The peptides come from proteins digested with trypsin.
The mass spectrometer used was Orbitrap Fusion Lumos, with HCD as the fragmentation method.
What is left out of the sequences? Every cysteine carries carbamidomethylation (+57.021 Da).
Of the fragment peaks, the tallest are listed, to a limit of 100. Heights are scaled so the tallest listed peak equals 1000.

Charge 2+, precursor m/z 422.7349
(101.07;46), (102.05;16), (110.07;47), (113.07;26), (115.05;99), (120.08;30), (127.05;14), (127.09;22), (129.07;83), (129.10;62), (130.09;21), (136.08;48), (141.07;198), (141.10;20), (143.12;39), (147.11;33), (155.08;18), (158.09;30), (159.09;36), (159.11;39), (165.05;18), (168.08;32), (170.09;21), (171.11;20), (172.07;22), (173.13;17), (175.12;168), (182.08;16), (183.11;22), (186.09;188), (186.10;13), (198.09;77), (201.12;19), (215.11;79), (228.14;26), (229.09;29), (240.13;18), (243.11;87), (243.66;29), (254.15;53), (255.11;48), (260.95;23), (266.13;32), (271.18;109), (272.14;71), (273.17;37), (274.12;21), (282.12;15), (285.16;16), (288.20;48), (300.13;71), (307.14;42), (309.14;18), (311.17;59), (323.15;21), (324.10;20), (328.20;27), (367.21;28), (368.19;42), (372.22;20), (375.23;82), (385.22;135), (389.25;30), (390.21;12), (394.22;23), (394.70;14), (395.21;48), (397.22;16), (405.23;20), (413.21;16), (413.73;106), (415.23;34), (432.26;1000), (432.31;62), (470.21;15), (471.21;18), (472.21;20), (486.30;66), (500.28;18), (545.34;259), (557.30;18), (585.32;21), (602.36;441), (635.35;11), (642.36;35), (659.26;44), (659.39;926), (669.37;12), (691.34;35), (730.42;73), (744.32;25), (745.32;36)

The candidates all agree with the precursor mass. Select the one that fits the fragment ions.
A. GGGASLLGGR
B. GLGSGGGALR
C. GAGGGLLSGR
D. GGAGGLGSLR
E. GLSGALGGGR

Option D: GGAGGLGSLR.

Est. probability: 0.99
Explained peaks:
mz,ion
101.07,int GA-CO
115.05,b2
129.07,int GA
143.12,int GL-CO
158.09,a3
168.08,b3-H2O
171.11,int GL
173.13,int SL-CO
175.12,y1
183.11,int SL-H2O
186.09,b3
201.12,int SL
215.11,a4
228.14,int GGL
243.11,b4
271.18,y2-NH3
272.14,a5
273.17,y5²⁺
282.12,b5-H2O
285.16,int GGLG
288.20,y2
300.13,b5
375.23,y3
385.22,y9-H2O²⁺
395.21,b6-H2O
413.21,b6
413.73,precursor-H2O²⁺
415.23,y4-NH3
432.26,y4
545.34,y5
602.36,y6
642.36,y7-NH3
659.39,y7
730.42,y8